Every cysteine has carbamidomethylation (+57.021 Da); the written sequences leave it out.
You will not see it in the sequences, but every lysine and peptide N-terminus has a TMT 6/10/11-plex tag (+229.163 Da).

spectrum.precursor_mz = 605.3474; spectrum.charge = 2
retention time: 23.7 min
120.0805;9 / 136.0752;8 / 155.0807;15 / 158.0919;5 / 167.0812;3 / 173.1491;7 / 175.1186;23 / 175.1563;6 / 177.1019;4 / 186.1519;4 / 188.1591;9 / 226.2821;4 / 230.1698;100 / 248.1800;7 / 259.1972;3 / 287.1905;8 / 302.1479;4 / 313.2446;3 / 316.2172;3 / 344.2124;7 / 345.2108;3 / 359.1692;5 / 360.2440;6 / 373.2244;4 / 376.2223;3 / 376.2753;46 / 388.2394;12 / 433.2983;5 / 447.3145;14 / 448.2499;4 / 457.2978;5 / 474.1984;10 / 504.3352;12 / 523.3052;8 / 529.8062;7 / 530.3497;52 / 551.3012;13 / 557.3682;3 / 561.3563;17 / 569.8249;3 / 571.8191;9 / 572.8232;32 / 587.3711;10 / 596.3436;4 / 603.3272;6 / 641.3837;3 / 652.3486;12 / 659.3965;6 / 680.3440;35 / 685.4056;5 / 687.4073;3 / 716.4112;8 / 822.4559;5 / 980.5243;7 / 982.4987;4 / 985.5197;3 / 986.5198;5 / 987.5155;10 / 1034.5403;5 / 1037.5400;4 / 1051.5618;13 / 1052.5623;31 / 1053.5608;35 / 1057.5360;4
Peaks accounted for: 136.0752 -> Y immonium | 230.1698 -> whole tag | 259.1972 -> a1 | 287.1905 -> b1 | 360.2440 -> a2 | 376.2753 -> y1 | 388.2394 -> b2 | 433.2983 -> y2 | 523.3052 -> a3 | 530.3497 -> y3 | 551.3012 -> b3 | 596.3436 -> parent-H2O++ | 641.3837 -> y4-H2O | 652.3486 -> a4 | 659.3965 -> y4 | 680.3440 -> b4 | 822.4559 -> y5
Top hit: GTYEPGK (confidence 0.99)
PTMs: only the fixed ones
Calculated monoisotopic mass: 1208.6807 Da
Mass error: -0.4 ppm
Matched intensity: 45%
Protein match: DNA ligase 3 (LIG3, P49916)
Protein's organism: Homo sapiens
Neutral mass: 1208.680 Da

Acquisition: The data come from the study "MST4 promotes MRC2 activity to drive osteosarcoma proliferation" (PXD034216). The sample originates from Homo sapiens. Recorded for this sample: strain: SaOS-2; material: osteosarcoma cells; tmt mix: MST4 overexpression and empty vector control, three replicates each. Digestion of the proteins employed trypsin. Tandem mass spectra were obtained on Orbitrap Fusion by means of HCD fragmentation.